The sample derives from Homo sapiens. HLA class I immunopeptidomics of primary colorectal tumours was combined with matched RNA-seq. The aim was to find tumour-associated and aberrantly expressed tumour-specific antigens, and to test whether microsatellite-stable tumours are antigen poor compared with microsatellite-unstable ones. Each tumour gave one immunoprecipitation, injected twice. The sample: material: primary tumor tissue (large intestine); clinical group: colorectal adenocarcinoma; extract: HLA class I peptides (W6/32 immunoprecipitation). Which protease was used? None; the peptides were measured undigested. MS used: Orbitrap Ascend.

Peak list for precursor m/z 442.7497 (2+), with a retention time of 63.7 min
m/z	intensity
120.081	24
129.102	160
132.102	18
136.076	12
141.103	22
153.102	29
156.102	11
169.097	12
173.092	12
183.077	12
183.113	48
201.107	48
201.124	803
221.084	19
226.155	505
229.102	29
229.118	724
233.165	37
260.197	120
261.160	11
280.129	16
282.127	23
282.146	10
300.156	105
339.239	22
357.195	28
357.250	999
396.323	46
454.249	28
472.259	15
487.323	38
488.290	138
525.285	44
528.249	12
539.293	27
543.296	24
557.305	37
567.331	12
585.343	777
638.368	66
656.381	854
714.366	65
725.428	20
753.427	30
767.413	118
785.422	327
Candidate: VEAPMPKL (99%)
Elemental formula: C40H69N9O11S; Calculated monoisotopic mass: 883.4837 Da; Error: +1.3 ppm; Share of listed intensity explained: 87%; Bond coverage: 7 of 7; Protein: Heat shock protein beta-1 (HSPB1, P04792); Taxon: Homo sapiens; Precursor neutral mass: 883.485 Da; Order not fixed by the main ion series: none
Ion assignments: {"132.10": "y1+", "141.10": "int. AP-CO", "169.10": "int. AP", "201.11": "int. PM-CO", "201.12": "a2+", "226.16": "int. PK", "229.10": "int. PM", "229.12": "b2+", "260.20": "y2+", "282.15": "b3-H2O+", "300.16": "b3+", "339.24": "y3-H2O+", "357.20": "int. MPK", "357.25": "y3+", "454.25": "int. PMPK", "488.29": "y4+", "528.25": "b5+", "585.34": "y5+", "656.38": "y6+", "767.41": "y7-H2O+", "785.42": "y7+"}